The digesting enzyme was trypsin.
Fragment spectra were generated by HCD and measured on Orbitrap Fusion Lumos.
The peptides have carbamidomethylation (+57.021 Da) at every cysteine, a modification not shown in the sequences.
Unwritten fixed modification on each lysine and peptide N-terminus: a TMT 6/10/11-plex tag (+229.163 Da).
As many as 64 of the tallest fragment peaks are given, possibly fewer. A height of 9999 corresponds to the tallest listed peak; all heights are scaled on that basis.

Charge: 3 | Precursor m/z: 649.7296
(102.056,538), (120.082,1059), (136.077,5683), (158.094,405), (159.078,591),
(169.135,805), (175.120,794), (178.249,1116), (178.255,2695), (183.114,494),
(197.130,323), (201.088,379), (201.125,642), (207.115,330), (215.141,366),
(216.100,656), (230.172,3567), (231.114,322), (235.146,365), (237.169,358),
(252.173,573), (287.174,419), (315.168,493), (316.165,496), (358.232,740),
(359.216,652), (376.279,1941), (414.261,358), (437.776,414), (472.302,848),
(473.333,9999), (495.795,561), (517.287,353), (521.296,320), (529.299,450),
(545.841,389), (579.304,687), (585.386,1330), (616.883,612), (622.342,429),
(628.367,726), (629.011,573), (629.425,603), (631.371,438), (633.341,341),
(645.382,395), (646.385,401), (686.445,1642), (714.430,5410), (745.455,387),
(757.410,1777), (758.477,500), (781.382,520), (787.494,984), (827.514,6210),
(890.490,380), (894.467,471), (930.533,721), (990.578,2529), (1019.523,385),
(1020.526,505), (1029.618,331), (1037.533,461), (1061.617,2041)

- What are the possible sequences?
  ELIELYAVTGGVPK - high, 99%

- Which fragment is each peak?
  102.056: immonium E; 136.077: immonium Y; 159.078: int. TG; 169.135: int. VP-CO; 183.114: int. VT-H2O; 197.130: int. VP; 201.125: int. VT; 216.100: int. TGG; 230.172: whole tag; 237.169: y2 2+; 315.168: int. VTGG; 359.216: b1; 376.279: y1; 472.302: b2; 473.333: y2; 585.386: b3; 629.425: y4; 686.445: y5; 714.430: b4; 787.494: y6; 827.514: b5; 990.578: b6; 1061.617: b7

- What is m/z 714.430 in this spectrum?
  m/z 714.430 is labelled b4, which refers to the first 4 residues (ELIE), charge 1+.

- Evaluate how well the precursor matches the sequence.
  Theoretical m/z = 649.7237, thus error = +9.0 ppm.

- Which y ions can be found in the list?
  y1, y2, y4, y5 and y6.

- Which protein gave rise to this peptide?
  ATPase (Dhaf_4501, B8FWK4), residues 189 to 202.